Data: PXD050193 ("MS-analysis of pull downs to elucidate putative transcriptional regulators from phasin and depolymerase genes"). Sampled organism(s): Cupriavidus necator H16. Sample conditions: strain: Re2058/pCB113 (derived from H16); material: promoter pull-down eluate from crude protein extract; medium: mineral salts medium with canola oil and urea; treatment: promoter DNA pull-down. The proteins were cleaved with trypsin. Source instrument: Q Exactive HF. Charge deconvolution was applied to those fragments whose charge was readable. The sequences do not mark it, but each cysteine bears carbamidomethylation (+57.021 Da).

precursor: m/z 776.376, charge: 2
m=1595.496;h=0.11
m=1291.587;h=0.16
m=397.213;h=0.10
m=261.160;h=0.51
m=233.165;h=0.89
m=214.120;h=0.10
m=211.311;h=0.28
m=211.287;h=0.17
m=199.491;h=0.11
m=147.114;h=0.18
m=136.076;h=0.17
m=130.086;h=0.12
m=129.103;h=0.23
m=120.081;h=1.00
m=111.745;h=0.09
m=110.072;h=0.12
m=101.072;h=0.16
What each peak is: 147.114 [y1 +K]; 397.213 [y3 +SY]; 1291.587 [y12]; 261.160 [b2 +FI]; 129.103 [y1-H2O]; 130.086 [y1-NH3]; 233.165 [a2]; 101.072 [imm(Q)]; 110.072 [imm(H)]; 120.081 [imm(F)]; 136.076 [imm(Y)]
Suggested sequence: FIASQEAHAAESYK
Estimated confidence: 0.60
Could also be: something else, probability 0.40
Measured neutral mass: 1550.737 Da